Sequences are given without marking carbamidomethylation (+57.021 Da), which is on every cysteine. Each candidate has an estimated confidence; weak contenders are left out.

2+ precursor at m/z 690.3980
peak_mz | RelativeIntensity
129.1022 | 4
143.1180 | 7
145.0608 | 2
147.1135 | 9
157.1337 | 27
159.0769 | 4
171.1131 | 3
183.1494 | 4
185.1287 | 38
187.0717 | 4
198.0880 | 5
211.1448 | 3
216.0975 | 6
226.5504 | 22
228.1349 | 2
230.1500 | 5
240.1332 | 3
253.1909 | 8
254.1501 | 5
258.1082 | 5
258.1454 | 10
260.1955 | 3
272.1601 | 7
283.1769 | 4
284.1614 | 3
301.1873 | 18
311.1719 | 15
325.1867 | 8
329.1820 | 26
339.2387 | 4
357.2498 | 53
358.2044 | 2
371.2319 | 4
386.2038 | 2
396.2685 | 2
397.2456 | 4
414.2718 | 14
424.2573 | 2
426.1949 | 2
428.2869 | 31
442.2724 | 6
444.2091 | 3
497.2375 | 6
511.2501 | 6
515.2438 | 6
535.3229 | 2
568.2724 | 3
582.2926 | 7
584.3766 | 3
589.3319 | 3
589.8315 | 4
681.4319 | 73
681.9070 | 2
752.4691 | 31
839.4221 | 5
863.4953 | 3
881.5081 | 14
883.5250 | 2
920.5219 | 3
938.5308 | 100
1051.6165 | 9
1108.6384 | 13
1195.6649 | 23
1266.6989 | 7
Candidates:
1. IASGIGEAPGVAPLK 99%
Mods: none
Chemical formula: C62H106N16O19
Mass error: -0.4 ppm
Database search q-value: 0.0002
From protein: Catalase (FOMPIDRAFT_1147363, S8E811)
Observed mass: 1378.781 Da
Order not fixed by the main ion series: G10-V11
Annotation: y1-H2O = 129.1022; int(GI-CO) = 143.1180; int(SG) = 145.0608; y1 = 147.1135; a2 = 157.1337; int(AS) = 159.0769; int(GI) = 171.1131; int(PL-CO) = 183.1494; b2 = 185.1287; int(GE) = 187.0717; int(ASG-H2O) = 198.0880; int(PL) = 211.1448; int(ASG) = 216.0975; int(GIG) = 228.1349; int(SGI-H2O) = 240.1332; b3-H2O = 254.1501; int(GEA) = 258.1082; int(SGI) = 258.1454; y2 = 260.1955; b3 = 272.1601; a4 = 301.1873; b4-H2O = 311.1719; int(APGV) = 325.1867; b4 = 329.1820; y3-H2O = 339.2387; y3 = 357.2498; b5-H2O = 424.2573; y4 = 428.2869; int(PGVAPL) = 535.3229; y6 = 584.3766; y13-H2O++ = 589.3319; y13-NH3++ = 589.8315; y7 = 681.4319; y8 = 752.4691; y9-H2O = 863.4953; y9 = 881.5081; y10-H2O = 920.5219; y10 = 938.5308; y11 = 1051.6165; y12 = 1108.6384; y13 = 1195.6649; y14 = 1266.6989

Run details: The sample originates from Fomitopsis pinicola. Protease for the digest: trypsin. Mass spectrometer: Orbitrap Exploris 480.